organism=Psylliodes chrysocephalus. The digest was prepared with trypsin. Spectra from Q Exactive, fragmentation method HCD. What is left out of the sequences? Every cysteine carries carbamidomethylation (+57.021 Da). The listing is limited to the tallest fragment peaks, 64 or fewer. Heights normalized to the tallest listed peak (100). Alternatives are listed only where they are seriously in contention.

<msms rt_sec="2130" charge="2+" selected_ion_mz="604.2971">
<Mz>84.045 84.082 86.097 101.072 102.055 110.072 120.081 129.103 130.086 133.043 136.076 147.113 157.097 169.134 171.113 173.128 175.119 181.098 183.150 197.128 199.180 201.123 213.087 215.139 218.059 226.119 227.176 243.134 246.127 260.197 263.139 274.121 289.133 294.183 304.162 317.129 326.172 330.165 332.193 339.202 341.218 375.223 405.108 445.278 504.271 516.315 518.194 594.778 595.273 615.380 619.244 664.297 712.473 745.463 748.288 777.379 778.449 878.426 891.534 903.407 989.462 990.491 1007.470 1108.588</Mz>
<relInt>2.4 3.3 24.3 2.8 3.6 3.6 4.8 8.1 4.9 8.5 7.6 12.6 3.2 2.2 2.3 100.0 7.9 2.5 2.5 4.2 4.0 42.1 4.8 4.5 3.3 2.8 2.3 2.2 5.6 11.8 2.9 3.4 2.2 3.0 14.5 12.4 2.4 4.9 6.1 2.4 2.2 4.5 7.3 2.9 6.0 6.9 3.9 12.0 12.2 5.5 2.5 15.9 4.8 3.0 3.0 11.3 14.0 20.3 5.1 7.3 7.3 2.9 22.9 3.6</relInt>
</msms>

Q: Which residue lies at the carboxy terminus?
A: Lysine [K].

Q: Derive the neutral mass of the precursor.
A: First m/z − 1.00728, then × 2: 1206.580 Da.

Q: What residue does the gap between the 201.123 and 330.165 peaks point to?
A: Taking the difference yields 129.042, in agreement with glutamate (E), residue mass 129.043.

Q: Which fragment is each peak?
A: a2 = 173.128 | b2 = 201.123 | imm(L/I) = 86.097 | y8 = 1007.470 | y7 = 878.426 | y5 = 664.297 | y1 = 147.113 | y2 = 260.197 | y6 = 777.379 | imm(C(cam)) = 133.043 | y1-H2O = 129.103 | int CED = 405.108 | y8-H2O = 989.462 | y4 = 504.271 | int LC-CO = 246.127 | b3 = 330.165 | y1-NH3 = 130.086 | int TL = 215.139 | y3 = 375.223 | int TL-H2O = 197.128 | int LCED = 518.194 | imm(E) = 102.055 | int LC = 274.121 | imm(K-NH3) = 84.082 | imm(E-H2O) = 84.045 | int LE = 243.134

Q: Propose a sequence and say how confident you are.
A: SLETLCEDIK - very high, 99%

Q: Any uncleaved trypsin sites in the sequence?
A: Zero.

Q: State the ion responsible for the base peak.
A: m/z 173.128 is labelled a2, which refers to the first 2 residues (SL), charge 1+, minus CO.